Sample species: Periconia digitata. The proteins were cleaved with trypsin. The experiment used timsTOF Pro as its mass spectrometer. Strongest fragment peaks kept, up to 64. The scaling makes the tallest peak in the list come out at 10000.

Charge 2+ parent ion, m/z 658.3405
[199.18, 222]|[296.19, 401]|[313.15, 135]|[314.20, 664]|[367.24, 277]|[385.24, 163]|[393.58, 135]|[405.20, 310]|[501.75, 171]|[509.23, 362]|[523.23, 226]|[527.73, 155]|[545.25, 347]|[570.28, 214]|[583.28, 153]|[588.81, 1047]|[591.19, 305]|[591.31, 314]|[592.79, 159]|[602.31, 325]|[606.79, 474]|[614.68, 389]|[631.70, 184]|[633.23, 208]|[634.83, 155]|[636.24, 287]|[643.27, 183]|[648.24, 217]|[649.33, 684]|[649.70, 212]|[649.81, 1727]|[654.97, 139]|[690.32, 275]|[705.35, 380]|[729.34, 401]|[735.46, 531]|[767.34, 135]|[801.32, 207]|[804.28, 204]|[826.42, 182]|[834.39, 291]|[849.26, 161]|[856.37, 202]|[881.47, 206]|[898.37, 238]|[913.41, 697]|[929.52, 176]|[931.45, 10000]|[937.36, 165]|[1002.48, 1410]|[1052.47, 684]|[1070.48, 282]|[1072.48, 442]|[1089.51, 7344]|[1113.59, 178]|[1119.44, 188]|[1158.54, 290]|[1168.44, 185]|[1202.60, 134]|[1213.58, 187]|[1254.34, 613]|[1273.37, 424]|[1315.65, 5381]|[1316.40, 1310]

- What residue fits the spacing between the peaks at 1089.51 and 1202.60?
  gap=113.09; residue=leucine or isoleucine (L/I); residue mass=113.08

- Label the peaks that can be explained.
  199.18 a2
296.19 b3-H2O
314.20 b3
385.24 b4
405.20 y4
501.75 y10(2+)
545.25 y11(2+)
591.31 y6
592.79 y12-H2O(2+)
649.33 precursor-H2O(2+)
705.35 y7
834.39 y8
931.45 y9
1002.48 y10
1072.48 y11-NH3
1089.51 y11
1202.60 y12

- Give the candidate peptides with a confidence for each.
  LISAPENSVNGSK (confidence 0.99)

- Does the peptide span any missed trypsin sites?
  None were missed.